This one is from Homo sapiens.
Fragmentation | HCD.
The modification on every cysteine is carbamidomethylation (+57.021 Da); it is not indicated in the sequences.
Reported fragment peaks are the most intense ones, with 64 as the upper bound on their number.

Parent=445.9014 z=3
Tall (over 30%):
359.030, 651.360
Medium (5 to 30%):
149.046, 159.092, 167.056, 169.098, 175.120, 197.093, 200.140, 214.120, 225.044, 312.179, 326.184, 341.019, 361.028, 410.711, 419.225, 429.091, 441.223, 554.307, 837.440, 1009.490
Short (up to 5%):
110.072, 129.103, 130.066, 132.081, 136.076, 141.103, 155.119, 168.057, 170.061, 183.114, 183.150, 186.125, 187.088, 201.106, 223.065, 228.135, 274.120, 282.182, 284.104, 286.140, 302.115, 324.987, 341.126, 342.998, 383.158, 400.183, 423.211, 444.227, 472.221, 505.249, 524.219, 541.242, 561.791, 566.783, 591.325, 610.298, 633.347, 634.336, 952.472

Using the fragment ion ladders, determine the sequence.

Charge 3+ and m/z 445.9014 put the neutral mass of the precursor at 1334.682 Da.

y ions in order from the C-terminus, measured from water plus a proton (19.018):
y1 175.120: +156.102 = R
y2 312.179: +137.059 = H
y3 441.223: +129.044 = E
y4 554.307: +113.084 = L/I
y5 651.360: +97.053 = P
y6 837.440: +186.080 = W
y7 952.472: +115.032 = D
y8 1009.490: +57.018 = G
Last y ion to whole peptide (MH+): 326.20 = an open gap

Sequence with mass gaps: (326.20 Da)GDWPLEHR. L is written for L/I.

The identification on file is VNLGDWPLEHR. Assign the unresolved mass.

The gap of 326.20 is VNL, calculated 326.195.
Peptide mass: 1334.673 Da (calculated).

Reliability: 99%
Fragment assignments:
* 175.12 = y1 +R
* 312.18 = y2 +H
* 441.22 = y3 +E
* 554.31 = y4 +L
* 651.36 = y5 +P
* 326.18 = y5^2
* 837.44 = y6 +W
* 419.23 = y6^2
* 952.47 = y7 +D
* 1009.49 = y8 +G
* 505.25 = y8^2
* 561.79 = y9^2 +L
* 214.12 = b2 +VN
* 423.21 = y3-H2O
* 633.35 = y5-H2O
* 634.34 = y5-NH3
* 410.71 = y6-NH3^2
* 610.30 = y10-NH3^2
* 197.09 = b2-NH3
* 186.13 = a2
* 200.14 = int. NL-CO
* 228.14 = int. NL
* 274.12 = int. DW-CO
* 286.14 = int. LGD
* 302.12 = int. DW
* 400.18 = int. NLGD
* 472.22 = int. LGDW
* 110.07 = H immonium
* 159.09 = W immonium